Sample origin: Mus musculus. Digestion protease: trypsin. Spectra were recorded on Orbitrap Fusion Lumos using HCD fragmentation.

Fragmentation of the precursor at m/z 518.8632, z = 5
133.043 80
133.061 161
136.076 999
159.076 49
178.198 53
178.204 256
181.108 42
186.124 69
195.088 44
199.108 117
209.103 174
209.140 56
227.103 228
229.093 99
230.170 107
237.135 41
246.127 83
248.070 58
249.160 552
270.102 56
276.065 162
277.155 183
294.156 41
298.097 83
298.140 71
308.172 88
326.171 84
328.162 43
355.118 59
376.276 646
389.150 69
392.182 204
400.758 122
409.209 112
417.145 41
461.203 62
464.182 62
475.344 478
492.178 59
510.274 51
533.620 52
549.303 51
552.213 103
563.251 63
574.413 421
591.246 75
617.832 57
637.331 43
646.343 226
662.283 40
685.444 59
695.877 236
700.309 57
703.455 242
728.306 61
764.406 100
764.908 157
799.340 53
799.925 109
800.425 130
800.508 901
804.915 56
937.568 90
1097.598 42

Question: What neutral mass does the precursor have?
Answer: The neutral mass is 2589.280 Da, from (m/z − 1.00728) × 5.

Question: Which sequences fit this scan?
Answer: YLDC[+57.0215]INNVAHVGHC[+57.0215]HPEVVK[+229.1629] [99%]

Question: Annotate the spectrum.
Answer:
133.043,C(cam) immonium
136.076,Y immonium
181.108,internal AH-CO
195.088,internal GH
199.108,internal PE-CO
209.103,internal AH
209.140,internal HV-CO
227.103,internal PE
229.093,internal NN
230.170,intact tag
237.135,internal HV
248.070,internal DC[+57.0215]-CO
249.160,a2
270.102,internal HC[+57.0215]-CO
276.065,internal DC[+57.0215]
277.155,b2
294.156,internal HVG
298.097,internal HC[+57.0215]
308.172,internal VAH
326.171,internal PEV
328.162,internal NNV
355.118,internal GHC[+57.0215]
376.276,y1
389.150,internal LDC[+57.0215]
392.182,b3
400.758,y5++
475.344,y2
492.178,internal GHC[+57.0215]H
533.620,y12+++
549.303,y7++
552.213,b4
574.413,y3
617.832,y8++
637.331,y9-H2O++
646.343,y9++
685.444,y4-H2O
695.877,y10++
703.455,y4
764.406,y11++
764.908,y11++ isotope
799.925,y12++
800.425,y12++ isotope
800.508,y5
937.568,y6
1097.598,y7

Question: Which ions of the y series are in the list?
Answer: y1, y2, y3, y4, y5, y6, y7, y8, y9, y10, y11 and y12.

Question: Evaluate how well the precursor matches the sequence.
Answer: The expected m/z is 518.8629, making the error +0.5 ppm.